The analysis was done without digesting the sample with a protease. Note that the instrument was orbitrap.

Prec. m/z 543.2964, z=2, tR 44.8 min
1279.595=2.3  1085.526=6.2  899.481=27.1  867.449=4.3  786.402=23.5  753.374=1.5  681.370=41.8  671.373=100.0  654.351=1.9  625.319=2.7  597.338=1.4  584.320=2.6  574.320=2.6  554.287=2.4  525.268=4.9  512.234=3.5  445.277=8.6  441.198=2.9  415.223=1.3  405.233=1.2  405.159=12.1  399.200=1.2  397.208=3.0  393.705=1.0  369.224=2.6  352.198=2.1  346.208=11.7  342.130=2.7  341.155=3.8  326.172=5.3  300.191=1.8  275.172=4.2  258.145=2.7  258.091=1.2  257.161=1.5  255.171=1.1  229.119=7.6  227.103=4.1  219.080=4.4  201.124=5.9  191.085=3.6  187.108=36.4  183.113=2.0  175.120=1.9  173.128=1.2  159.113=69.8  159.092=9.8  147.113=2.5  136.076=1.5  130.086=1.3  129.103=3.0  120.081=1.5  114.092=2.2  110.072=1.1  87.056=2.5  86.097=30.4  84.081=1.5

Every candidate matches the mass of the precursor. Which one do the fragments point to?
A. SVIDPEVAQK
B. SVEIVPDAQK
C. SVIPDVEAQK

A, which is SVIDPEVAQK. Matched b and y ions per candidate: 12 for A, 5 for B and 9 for C.

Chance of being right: 99%
Annotation: y1 (147.113), y2 (275.172), y3 (346.208), y4 (445.277), y5 (574.320), y6 (671.373), y7 (786.402), y7++ (393.705), y8 (899.481), b2 (187.108), b3 (300.191), b4 (415.223), y1-H2O (129.103), y1-NH3 (130.086), y2-H2O (257.161), y2-NH3 (258.145), y6-NH3 (654.351), b4-H2O (397.208), a2 (159.113), internal ID-CO (201.124), internal PE (227.103), internal ID (229.119), internal IDP (326.172), internal DPE (342.130), internal DPEV (441.198), internal PEVAQ (525.268), imm K-NH3 (84.081), imm L/I (86.097)